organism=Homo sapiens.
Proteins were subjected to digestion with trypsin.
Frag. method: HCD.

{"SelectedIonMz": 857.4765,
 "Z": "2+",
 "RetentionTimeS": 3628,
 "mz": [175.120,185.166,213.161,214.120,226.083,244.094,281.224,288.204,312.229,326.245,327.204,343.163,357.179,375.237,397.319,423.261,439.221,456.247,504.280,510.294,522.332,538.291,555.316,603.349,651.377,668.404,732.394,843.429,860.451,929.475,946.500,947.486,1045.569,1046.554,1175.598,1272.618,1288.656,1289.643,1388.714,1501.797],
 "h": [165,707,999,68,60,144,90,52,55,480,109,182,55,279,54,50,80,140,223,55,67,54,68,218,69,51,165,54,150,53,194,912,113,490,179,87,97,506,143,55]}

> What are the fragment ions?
[(175.120, "y1"), (288.204, "y2"), (375.237, "y3"), (504.280, "y4"), (603.349, "y5"), (732.394, "y6"), (860.451, "y7"), (947.486, "y8"), (1046.554, "y9"), (1175.598, "y10"), (1289.643, "y11"), (1388.714, "y12"), (1501.797, "y13"), (213.161, "b2"), (326.245, "b3"), (668.404, "b6"), (843.429, "y7-NH3"), (929.475, "y8-H2O"), (1272.618, "y11-NH3"), (522.332, "b5-NH3"), (651.377, "b6-NH3"), (185.166, "a2"), (214.120, "VN internal"), (226.083, "NE-H2O internal"), (244.094, "NE internal"), (312.229, "VLV internal"), (327.204, "LVN internal"), (343.163, "VNE internal"), (357.179, "QQ(deam)V internal"), (456.247, "LVNE internal")]

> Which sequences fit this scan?
1. LVLVNEVSQQ(deam)VESLR, probability 98%

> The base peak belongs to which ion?
You are looking at b2 at m/z 213.161, which corresponds to the first 2 residues (LV), charge 1+.

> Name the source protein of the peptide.
Small RNA 2'-O-methyltransferase (HENMT1, Q5T8I9), residues 269 to 283.

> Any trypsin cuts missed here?
The peptide contains none.

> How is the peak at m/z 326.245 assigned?
m/z 326.245, ion b3, the first 3 residues (LVL), charge 1+.